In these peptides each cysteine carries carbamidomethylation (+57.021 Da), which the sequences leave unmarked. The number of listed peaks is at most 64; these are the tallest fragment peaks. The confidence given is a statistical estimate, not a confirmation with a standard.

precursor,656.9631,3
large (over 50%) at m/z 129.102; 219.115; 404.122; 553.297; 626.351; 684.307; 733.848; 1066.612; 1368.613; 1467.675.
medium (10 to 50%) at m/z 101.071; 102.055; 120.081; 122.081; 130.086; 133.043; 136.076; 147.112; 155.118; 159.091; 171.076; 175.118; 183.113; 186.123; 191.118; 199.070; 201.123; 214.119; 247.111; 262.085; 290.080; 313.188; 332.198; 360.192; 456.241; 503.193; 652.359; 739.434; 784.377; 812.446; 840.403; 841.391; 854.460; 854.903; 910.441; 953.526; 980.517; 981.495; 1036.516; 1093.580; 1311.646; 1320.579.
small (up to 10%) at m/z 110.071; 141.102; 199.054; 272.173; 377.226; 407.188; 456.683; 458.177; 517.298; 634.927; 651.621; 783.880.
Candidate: CENVVGCNSFRPGDMVK, 0.90
Modified residues: only the fixed ones | Chemical formula: C80H129N25O27S3 | Mass error: +1.2 ppm | Share of listed intensity explained: 35% | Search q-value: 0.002 | Taxon: Drosophila melanogaster | Neutral mass: 1967.867 Da
What each peak is: 102.055 imm. E, 120.081 imm. F, 129.102 y1-H2O, 130.086 y1-NH3, 133.043 a1, 147.112 y1, 262.085 a2, 290.080 b2, 313.188 internal NVV, 360.192 y3-NH3, 377.226 y3, 404.122 b3, 503.193 b4, 684.307 y12^2+, 733.848 y13^2+, 840.403 y15^2+, 1036.516 y9

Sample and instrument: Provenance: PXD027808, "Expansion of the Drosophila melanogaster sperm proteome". This one is from Drosophila melanogaster. Sample conditions: strain: w1118; material: sperm from seminal vesicles; time: 7 days old; medium: cornmeal medium. The digestion used trypsin. Source instrument: Q Exactive.